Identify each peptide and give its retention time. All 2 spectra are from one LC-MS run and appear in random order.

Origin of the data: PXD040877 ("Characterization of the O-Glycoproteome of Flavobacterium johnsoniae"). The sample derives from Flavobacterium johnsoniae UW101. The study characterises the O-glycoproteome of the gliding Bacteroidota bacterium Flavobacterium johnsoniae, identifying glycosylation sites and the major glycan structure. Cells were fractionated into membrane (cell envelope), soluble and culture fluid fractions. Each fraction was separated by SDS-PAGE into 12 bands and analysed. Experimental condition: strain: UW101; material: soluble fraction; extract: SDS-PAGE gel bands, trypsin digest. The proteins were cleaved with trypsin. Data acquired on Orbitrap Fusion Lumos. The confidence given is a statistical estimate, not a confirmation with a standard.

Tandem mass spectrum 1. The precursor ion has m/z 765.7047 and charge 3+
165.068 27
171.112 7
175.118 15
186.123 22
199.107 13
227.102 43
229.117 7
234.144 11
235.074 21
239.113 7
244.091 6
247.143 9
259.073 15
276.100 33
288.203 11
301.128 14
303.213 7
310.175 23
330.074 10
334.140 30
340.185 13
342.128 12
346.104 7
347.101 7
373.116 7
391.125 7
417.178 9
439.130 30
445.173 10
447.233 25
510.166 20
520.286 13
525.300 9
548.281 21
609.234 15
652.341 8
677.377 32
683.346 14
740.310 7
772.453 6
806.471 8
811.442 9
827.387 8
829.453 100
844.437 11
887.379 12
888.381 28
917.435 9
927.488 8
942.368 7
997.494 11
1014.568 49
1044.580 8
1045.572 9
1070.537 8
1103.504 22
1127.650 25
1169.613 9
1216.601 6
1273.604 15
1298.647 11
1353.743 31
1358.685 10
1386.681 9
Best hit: M[+15.9949]QM[+31.9898]AVFADPEIGKPAITHYK
Confidence: 90%
Fragment annotation: 310.175 = y2 | 447.233 = y3 | 548.281 = y4 | 829.453 = y7 | 1014.568 = y9 | 1127.650 = y10 | 1353.743 = y12 | 677.377 = y12^2 | 276.100 = b2 | 439.130 = b3 | 510.166 = b4 | 609.234 = b5 | 942.368 = b8 | 811.442 = y7-H2O | 259.073 = b2-NH3 | 171.112 = int(AV) | 186.123 = int(GK) | 199.107 = int(PE-CO) | 227.102 = int(PE) | 235.074 = int(M[+31.9898]A) | 239.113 = int(TH) | 247.143 = int(VF) | 301.128 = int(HY) | 334.140 = int(M[+31.9898]AV) | 340.185 = int(PEI) | 342.128 = int(DPE) | 520.286 = int(PAITH) | 525.300 = int(PEIGK) | 683.346 = int(PAITHY)
RT (min): 29.3

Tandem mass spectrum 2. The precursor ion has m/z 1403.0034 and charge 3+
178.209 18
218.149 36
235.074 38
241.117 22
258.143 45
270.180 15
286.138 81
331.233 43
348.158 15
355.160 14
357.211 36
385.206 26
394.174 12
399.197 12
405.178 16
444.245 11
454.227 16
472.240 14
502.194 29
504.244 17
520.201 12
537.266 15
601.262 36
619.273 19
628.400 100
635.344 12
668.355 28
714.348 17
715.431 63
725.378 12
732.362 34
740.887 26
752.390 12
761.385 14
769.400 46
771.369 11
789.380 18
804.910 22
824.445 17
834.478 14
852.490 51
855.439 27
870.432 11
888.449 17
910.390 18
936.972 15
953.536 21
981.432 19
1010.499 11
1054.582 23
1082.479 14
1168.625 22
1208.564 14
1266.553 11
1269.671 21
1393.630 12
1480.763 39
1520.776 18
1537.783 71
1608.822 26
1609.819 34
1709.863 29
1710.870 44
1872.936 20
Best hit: N[+0.9840]GLVSM[+15.9949]LGVTNGNLNQSNEEVFYTAGPNTNTTHSPSILAK
Confidence: 98%
Fragment annotation: 218.149 = y2 | 331.233 = y3 | 628.400 = y6 | 715.431 = y7 | 852.490 = y8 | 953.536 = y9 | 1054.582 = y10 | 1168.625 = y11 | 1269.671 = y12 | 635.344 = y12^2 | 1480.763 = y14 | 740.887 = y14^2 | 1537.783 = y15 | 769.400 = y15^2 | 1608.822 = y16 | 804.910 = y16^2 | 1709.863 = y17 | 855.439 = y17^2 | 1872.936 = y18 | 936.972 = y18^2 | 1010.499 = y19^2 | 286.138 = b3 | 385.206 = b4 | 472.240 = b5 | 619.273 = b6 | 732.362 = b7 | 789.380 = b8 | 888.449 = b9 | 834.478 = y8-H2O | 1520.776 = y15-NH3 | 454.227 = b5-H2O | 601.262 = b6-H2O | 668.355 = b7-CH4SO | 714.348 = b7-H2O | 725.378 = b8-CH4SO | 771.369 = b8-H2O | 824.445 = b9-CH4SO | 870.432 = b9-H2O | 258.143 = a3 | 357.211 = a4 | 444.245 = a5 | 761.385 = a8 | 235.074 = int(SM[+15.9949]) | 270.180 = int(GLV) | 348.158 = int(SM[+15.9949]L) | 399.197 = int(NGNL) | 405.178 = int(SM[+15.9949]LG) | 1609.819 = y16 13C | 1710.870 = y17 13C
RT (min): 40.6